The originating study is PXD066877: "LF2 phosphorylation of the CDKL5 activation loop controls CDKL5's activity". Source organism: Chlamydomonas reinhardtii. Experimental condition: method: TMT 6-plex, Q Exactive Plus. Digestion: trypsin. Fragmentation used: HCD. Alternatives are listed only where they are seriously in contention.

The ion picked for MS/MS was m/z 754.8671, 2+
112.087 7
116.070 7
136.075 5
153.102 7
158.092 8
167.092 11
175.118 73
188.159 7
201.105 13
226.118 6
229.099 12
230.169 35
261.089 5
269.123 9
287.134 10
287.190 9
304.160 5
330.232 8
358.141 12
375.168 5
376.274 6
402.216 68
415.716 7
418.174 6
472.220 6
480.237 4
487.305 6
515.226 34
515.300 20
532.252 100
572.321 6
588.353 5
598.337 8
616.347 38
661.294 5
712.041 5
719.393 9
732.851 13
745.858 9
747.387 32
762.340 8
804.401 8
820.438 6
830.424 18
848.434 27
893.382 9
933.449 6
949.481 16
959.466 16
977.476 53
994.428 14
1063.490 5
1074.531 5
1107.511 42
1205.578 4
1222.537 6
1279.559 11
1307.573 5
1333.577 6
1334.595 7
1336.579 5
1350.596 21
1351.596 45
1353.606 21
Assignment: (+229.16)-GDLTMTEPMER [very high, 99%]
Modifications: a TMT 6/10/11-plex tag on the N-terminus
Formula: C59[13C]4H106N15[15N]O22S2
Monoisotopic mass: 1507.7214 Da
Intensity explained: 75%
Precursor neutral mass: 1507.720 Da
Residues the ladder does not order: none
Ion assignments: [(175.118, "y1"), (304.160, "y2"), (532.252, "y4"), (661.294, "y5"), (762.340, "y6"), (893.382, "y7"), (994.428, "y8"), (1107.511, "y9"), (1222.537, "y10"), (287.190, "b1"), (402.216, "b2"), (515.300, "b3"), (616.347, "b4"), (747.387, "b5"), (848.434, "b6"), (977.476, "b7"), (1074.531, "b8"), (1205.578, "b9"), (158.092, "y1-NH3"), (287.134, "y2-NH3"), (418.174, "y3-NH3"), (515.226, "y4-NH3"), (598.337, "b4-H2O"), (830.424, "b6-H2O"), (959.466, "b7-H2O"), (487.305, "a3"), (588.353, "a4"), (719.393, "a5"), (820.438, "a6"), (949.481, "a7"), (745.858, "precursor-H2O 2+"), (201.105, "internal PM-CO"), (229.099, "internal PM"), (261.089, "internal ME"), (358.141, "internal EPM"), (112.087, "Imm-R-NH3"), (230.169, "intact tag")]